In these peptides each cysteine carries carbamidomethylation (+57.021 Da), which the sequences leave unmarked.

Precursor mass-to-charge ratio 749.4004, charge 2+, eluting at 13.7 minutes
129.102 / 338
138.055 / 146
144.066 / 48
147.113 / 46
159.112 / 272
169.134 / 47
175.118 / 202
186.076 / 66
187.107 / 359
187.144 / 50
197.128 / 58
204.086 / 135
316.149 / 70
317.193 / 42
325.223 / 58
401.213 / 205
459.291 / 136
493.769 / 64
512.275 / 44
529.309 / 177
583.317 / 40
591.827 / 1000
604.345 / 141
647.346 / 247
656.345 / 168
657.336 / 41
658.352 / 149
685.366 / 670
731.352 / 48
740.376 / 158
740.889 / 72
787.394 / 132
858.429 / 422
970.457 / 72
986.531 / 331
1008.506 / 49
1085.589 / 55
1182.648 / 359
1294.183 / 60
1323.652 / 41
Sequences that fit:
1) SVEPVKAEEKPER - 99%
Modifications: none; Cleavages seen: 10 of 12; Species: Nasonia vitripennis; Measured neutral mass: 1496.786 Da; Order taken from the database: S1-V2, P11-E12
Annotated peaks: 159.112 -> a2 | 169.134 -> internal-PV-CO | 175.118 -> y1 | 187.107 -> b2 | 197.128 -> internal-PV | 316.149 -> b3 | 325.223 -> internal-PVK | 401.213 -> y3 | 493.769 -> y8++ | 512.275 -> b5 | 529.309 -> y4 | 583.317 -> y10-NH3++ | 591.827 -> y10++ | 647.346 -> y11-H2O++ | 656.345 -> y11++ | 658.352 -> y5 | 740.889 -> prec-NH3++ | 787.394 -> y6 | 858.429 -> y7 | 986.531 -> y8 | 1085.589 -> y9 | 1182.648 -> y10

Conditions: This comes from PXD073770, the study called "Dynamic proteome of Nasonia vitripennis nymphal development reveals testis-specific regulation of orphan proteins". This sample is of Nasonia vitripennis origin. Protein cleavage by trypsin. Measurements were performed with Q Exactive HF as the instrument.